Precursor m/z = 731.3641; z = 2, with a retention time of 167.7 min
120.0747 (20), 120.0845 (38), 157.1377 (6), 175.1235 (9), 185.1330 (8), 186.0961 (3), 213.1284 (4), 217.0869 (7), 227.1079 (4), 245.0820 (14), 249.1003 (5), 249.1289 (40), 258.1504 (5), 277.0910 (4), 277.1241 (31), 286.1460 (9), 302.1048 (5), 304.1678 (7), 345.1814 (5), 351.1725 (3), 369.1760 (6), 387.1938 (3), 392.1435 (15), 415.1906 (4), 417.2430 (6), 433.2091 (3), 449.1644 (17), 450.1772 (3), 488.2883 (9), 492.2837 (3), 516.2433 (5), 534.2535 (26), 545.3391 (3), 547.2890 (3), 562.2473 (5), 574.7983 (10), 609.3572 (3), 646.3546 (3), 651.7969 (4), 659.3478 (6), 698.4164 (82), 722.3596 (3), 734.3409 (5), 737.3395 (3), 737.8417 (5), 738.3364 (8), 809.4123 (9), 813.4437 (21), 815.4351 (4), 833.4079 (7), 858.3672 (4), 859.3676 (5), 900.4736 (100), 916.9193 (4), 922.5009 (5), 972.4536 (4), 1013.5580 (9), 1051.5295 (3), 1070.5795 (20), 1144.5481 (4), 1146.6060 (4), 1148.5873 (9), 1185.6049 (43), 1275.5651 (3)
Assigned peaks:
y3 +LER	417.2430
y6 +PIA	698.4164
y7 +D	813.4437
y8 +S	900.4736
y9 +I	1013.5580
y10 +G	1070.5795
y11 +N(deam)	1185.6049
b3 +FEN(deam)	392.1435
b4 +G	449.1644
b5 +I	562.2473
y2-H2O	286.1460
a5	534.2535
prec-H2O++	722.3596
Putative peptide: FEN(deam)GISDPIALER (prob. 0.99)
Calculated monoisotopic mass: 1460.7147 Da
Precursor mass error: -0.7 ppm
Backbone bonds with an ion: 7 of 12
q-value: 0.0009

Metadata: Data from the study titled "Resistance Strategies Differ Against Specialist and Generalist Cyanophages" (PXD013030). Sample conditions: organism: Synechococcus; treatment: cyanophage infection. Enzyme: trypsin. Fragmentation by HCD; spectra measured on Q Exactive.